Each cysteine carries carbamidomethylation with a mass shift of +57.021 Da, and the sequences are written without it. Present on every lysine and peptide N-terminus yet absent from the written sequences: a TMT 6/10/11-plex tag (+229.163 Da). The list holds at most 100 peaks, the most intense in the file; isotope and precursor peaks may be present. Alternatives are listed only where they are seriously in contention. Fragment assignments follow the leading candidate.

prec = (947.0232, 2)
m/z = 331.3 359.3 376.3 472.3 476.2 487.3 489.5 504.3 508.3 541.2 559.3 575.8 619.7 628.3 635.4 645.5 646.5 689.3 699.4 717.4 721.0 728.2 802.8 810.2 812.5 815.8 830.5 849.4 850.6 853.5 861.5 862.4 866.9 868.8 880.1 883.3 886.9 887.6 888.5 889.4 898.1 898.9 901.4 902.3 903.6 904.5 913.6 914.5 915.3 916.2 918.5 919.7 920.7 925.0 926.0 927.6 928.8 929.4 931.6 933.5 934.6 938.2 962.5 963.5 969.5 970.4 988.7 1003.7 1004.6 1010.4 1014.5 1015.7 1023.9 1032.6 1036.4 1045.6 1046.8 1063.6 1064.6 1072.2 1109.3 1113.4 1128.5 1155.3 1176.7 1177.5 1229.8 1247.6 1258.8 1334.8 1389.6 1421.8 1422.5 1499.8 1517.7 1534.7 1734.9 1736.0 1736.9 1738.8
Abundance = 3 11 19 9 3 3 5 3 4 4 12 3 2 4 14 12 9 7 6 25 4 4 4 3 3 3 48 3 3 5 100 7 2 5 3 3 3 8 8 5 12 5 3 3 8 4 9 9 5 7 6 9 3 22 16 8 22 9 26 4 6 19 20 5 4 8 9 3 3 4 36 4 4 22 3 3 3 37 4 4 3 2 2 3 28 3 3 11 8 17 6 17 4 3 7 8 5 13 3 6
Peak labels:
* 376.3 = y1 +K
* 504.3 = y2 +Q
* 635.4 = y3 +M
* 861.5 = y5 +PE
* 962.5 = y6 +T
* 1063.6 = y7 +T
* 1176.7 = y8 +L
* 1247.6 = y9 +A
* 1334.8 = y10 +S
* 1421.8 = y11 +S
* 359.3 = b1 +E
* 472.3 = b2 +L
* 559.3 = b3 +S
* 717.4 = b5 +SA
* 830.5 = b6 +L
* 931.6 = b7 +T
* 1032.6 = b8 +T
* 1258.8 = b10 +PE
* 1389.6 = b11 +M
* 1517.7 = b12 +Q
* 487.3 = y2-NH3
* 1045.6 = y7-H2O
* 628.3 = b4-H2O
* 699.4 = b5-H2O
* 812.5 = b6-H2O
* 913.6 = b7-H2O
* 1014.5 = b8-H2O
* 1499.8 = b12-H2O
* 331.3 = a1
* 903.6 = a7
* 1004.6 = a8
* 938.2 = prec-H2O^2
* 862.4 = y5 M+1
* 963.5 = y6 M+1
* 1046.8 = y7-H2O M+1
* 1064.6 = y7 M+1
* 1177.5 = y8 M+1
Best hit: ELSSALTTPEMQK
Est. probability: 0.99
Calculated monoisotopic mass: 1892.0331 Da
Error: -0.6 ppm
Matched intensity: 61%
Bond coverage: 11 of 12
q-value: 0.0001
Protein: Homologous-pairing protein 2 homolog (PSMC3IP, Q9P2W1)
Position in protein: 116-128
Residues the ladder does not order: P9-E10

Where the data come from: The analysed material came from Homo sapiens. The sample: fraction: 5. Digestion protease: trypsin. Acquired on Orbitrap Fusion Lumos with CID. Fragment m/z values are accurate only to about 0.5.